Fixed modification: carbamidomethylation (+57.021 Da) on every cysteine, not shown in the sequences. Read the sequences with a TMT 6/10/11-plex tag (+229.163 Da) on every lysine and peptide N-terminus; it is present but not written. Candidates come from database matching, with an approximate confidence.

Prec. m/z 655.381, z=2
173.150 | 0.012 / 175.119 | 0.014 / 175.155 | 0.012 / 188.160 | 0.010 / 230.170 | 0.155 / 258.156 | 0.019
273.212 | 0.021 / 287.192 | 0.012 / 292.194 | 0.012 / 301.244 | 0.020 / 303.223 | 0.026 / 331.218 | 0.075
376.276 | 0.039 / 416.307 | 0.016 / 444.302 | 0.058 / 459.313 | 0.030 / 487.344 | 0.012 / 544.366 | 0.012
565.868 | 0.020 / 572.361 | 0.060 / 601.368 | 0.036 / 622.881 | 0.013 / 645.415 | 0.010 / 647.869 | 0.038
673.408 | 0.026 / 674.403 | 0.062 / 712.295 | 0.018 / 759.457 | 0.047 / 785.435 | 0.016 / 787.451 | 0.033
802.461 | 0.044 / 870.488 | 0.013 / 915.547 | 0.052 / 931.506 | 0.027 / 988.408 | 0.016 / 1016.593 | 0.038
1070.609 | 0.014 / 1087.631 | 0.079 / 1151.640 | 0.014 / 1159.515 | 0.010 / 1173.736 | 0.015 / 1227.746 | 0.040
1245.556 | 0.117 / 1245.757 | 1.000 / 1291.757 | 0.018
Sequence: TLQTNM[Oxidation]K
Posterior probability: 90%
Intensity explained: 31%
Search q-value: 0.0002
Taxon: Staphylococcus aureus
Observed mass: 1308.747 Da
Order taken from the database: none
Peak assignments:
230.170: tag ion
303.223: a1
331.218: b1
376.276: y1
416.307: a2
444.302: b2
459.313: y2-CH4SO
544.366: a3
572.361: b3
645.415: a4
673.408: b4
674.403: y4-CH4SO
759.457: a5
787.451: b5
802.461: y5-CH4SO
870.488: b6-CH4SO
915.547: y6-CH4SO

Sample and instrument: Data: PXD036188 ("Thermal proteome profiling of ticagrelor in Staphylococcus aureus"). Source organism: Staphylococcus aureus. Recorded for this sample: tmt mix: ticagrelor doses and temperatures (2D thermal proteome profiling). Enzyme: trypsin. Instrument = Q Exactive.